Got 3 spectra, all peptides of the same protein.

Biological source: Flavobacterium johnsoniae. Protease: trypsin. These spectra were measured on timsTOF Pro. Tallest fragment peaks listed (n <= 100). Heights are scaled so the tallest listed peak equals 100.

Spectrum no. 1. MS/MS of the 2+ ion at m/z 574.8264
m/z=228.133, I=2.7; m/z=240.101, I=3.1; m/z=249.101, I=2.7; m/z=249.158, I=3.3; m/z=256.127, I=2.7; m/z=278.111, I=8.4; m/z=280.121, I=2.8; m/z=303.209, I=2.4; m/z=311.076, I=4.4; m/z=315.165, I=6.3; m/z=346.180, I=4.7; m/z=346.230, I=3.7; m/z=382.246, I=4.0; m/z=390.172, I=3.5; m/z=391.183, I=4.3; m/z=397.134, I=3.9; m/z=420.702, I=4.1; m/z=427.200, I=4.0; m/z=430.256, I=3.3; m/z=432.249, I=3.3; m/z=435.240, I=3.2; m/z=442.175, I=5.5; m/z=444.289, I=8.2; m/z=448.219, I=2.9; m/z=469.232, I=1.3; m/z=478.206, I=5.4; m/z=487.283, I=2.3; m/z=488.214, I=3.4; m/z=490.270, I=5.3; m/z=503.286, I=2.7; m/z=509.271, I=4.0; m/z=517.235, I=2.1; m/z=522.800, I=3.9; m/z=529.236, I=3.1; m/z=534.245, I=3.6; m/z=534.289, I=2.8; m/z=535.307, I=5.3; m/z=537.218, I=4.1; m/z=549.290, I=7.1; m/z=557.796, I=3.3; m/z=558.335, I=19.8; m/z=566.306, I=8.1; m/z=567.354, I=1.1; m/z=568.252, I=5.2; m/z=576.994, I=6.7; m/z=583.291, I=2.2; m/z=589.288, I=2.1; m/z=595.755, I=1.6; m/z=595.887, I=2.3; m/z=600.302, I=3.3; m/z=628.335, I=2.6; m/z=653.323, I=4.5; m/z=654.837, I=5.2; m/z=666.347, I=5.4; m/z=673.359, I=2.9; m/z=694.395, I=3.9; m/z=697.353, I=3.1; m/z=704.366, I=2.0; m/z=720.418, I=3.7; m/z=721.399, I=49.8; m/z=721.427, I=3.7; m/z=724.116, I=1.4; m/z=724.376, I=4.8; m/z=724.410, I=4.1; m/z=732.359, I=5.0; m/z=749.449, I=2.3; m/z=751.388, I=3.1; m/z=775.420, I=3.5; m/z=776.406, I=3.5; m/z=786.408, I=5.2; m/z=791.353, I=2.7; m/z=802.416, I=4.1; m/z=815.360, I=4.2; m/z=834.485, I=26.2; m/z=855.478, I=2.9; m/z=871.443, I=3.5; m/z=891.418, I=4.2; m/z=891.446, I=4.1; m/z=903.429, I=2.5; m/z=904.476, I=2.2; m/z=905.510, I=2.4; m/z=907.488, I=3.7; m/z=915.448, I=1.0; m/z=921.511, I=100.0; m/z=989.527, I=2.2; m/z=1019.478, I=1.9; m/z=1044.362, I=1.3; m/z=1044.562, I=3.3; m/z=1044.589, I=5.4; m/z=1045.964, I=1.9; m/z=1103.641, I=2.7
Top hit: NISIYNVLGR (0.99)
Matched peaks: [(228.13, "b2"), (278.11, "internal YN"), (315.17, "b3"), (444.29, "y4"), (558.34, "y5"), (566.31, "prec-17^2"), (704.37, "y6-17"), (721.40, "y6"), (786.41, "b7-18"), (834.49, "y7"), (904.48, "y8-17"), (921.51, "y8")]

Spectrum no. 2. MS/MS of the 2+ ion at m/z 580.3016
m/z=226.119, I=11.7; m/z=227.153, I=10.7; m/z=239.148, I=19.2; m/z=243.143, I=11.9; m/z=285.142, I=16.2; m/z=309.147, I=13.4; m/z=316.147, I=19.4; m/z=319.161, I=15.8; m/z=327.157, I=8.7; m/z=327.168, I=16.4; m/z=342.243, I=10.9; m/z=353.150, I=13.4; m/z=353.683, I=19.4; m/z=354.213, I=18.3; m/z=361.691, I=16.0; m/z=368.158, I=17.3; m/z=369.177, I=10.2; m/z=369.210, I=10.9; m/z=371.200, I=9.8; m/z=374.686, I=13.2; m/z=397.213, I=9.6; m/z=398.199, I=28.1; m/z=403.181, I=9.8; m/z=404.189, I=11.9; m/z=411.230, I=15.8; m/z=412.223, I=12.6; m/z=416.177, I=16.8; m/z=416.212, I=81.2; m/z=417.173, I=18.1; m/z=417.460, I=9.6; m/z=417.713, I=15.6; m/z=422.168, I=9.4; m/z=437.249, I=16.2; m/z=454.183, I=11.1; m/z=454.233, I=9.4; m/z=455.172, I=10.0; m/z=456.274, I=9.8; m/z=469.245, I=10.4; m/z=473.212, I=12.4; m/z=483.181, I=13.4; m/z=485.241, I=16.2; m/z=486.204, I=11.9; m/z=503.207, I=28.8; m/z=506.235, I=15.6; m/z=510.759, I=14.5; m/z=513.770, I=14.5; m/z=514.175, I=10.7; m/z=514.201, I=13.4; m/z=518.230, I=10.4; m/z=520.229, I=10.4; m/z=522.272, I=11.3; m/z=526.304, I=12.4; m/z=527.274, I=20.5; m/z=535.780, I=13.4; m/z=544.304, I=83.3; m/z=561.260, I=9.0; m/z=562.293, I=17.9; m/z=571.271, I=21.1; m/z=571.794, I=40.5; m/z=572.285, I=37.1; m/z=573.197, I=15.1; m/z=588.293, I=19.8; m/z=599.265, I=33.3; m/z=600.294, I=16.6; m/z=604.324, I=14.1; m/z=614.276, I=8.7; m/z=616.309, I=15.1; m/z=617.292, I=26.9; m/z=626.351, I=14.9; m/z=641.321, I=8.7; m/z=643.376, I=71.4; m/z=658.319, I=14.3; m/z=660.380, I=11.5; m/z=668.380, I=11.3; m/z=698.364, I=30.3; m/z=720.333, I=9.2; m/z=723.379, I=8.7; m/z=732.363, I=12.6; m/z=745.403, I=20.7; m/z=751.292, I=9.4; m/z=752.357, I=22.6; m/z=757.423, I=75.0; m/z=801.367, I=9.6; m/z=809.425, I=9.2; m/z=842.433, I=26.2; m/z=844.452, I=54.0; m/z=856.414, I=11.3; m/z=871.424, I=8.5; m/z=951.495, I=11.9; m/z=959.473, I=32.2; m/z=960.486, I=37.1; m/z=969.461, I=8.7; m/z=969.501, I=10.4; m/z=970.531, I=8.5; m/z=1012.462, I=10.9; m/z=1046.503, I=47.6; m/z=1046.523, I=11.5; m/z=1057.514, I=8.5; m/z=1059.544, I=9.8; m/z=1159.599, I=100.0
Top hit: LSDSNVKPQTA (0.99)
Matched peaks: [(316.15, "b3"), (319.16, "y3"), (327.17, "internal PQT"), (354.21, "internal KPQ"), (398.20, "y4-18"), (403.18, "b4"), (412.22, "b8-18^2"), (416.18, "internal DSNV"), (416.21, "y4"), (526.30, "y5-18"), (527.27, "y5-17"), (535.78, "b10^2"), (544.30, "y5"), (571.79, "prec-17^2"), (599.27, "b6-17"), (626.35, "y6-17"), (643.38, "y6"), (757.42, "y7"), (844.45, "y8"), (951.50, "b9-18"), (959.47, "y9"), (969.50, "b9"), (1046.50, "y10"), (1159.60, "prec")]

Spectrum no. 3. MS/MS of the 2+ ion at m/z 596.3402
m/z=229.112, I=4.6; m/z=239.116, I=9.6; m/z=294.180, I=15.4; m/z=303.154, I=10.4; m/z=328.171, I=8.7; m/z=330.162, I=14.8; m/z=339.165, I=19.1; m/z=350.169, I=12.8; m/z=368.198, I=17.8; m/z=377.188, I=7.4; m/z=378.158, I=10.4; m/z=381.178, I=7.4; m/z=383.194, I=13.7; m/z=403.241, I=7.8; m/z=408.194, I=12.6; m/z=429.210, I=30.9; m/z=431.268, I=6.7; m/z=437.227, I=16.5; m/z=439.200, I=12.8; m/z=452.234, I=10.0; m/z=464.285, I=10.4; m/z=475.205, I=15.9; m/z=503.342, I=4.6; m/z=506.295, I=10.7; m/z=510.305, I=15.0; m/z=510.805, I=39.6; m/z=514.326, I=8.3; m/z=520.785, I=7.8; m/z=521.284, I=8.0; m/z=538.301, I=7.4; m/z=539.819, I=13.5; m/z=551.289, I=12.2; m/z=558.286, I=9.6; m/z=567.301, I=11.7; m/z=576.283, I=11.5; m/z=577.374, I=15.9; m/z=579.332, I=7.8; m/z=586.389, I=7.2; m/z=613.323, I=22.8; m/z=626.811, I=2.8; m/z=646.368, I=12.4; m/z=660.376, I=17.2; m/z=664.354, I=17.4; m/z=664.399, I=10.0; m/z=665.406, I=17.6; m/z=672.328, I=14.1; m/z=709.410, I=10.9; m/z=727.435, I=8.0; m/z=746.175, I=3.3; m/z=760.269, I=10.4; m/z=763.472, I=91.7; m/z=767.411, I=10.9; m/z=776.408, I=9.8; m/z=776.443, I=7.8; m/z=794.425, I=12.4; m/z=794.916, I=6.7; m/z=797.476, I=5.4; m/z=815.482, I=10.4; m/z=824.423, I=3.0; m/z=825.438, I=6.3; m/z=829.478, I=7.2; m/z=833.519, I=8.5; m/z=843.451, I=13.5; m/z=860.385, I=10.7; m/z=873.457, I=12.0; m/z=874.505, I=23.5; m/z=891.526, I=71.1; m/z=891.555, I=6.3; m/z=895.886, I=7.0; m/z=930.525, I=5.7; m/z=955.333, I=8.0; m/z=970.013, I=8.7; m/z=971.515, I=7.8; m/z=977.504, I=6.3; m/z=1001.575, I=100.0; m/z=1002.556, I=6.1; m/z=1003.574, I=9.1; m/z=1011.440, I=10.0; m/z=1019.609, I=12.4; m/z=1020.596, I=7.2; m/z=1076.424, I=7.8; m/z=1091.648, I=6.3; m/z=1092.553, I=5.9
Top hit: TAQQVSLGLFK (0.99)
Matched peaks: [(294.18, "y2"), (429.21, "b4"), (431.27, "internal LGLF"), (464.29, "y4"), (510.31, "y9^2"), (577.37, "y5"), (664.40, "y6"), (763.47, "y7"), (767.41, "b8-18"), (874.51, "y8-17"), (891.53, "y8"), (1001.58, "y9-18"), (1002.56, "y9-17")]

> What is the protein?
TonB-dependent receptor, plug (Fjoh_1438, A5FJZ8).

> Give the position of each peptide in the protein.
LSDSNVKPQTA (684-694), TAQQVSLGLFK (693-703), NISIYNVLGR (882-891).

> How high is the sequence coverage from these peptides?
In residues: 30 of 928, or 3%.